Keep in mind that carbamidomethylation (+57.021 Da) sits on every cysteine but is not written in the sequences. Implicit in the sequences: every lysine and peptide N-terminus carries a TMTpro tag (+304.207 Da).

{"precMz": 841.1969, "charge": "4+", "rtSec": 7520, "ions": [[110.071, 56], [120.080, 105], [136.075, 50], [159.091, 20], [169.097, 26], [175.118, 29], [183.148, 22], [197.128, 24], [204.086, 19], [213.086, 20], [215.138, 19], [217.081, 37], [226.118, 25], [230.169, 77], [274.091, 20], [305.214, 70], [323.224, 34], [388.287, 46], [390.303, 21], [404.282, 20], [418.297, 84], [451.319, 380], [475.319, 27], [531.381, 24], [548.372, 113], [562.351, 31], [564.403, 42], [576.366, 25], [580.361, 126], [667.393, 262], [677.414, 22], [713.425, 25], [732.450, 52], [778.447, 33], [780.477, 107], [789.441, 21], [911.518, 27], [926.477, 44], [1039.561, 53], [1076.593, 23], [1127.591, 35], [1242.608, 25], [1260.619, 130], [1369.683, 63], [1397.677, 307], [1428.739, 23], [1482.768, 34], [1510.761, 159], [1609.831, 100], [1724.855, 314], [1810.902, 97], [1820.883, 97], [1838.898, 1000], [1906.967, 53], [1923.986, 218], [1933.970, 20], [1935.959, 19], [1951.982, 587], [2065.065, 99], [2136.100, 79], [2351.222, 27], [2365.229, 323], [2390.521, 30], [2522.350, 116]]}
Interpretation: IGHTGMETEHIVDNILAVSEMLSEK, 0.98
Modified residues: only the fixed ones
Monoisotopic mass: 3360.7555 Da
Error: +0.9 ppm
Matched intensity: 74%
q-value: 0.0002
Source protein: Ribosomal L1 domain-containing protein 1 (Rsl1d1, Q8BVY0)
Residues: 215-239
Matched peaks: 451.319: y1, 580.361: y2, 667.393: y3, 780.477: y4, 911.518: y5, 1127.591: y7, 418.297: b1, 475.319: b2, 713.425: b4, 1260.619: b9, 1397.677: b10, 1510.761: b11, 1609.831: b12, 1724.855: b13, 1838.898: b14, 1951.982: b15, 2065.065: b16, 2136.100: b17, 562.351: y2-H2O, 1242.608: b9-H2O, 1820.883: b14-H2O, 1933.970: b15-H2O, 390.303: a1, 1369.683: a10, 1482.768: a11, 1810.902: a14, 1923.986: a15, 217.081: SE internal, 110.071: imm(H), 305.214: tag ion

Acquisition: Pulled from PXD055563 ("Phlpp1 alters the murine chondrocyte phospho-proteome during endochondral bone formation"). Organism(s): Mus musculus. Sample details: material: chondrocytes; extract: total protein (unenriched); fraction: 10. The protein sample was treated with trypsin for digestion. The measurements were made on Orbitrap Fusion Lumos.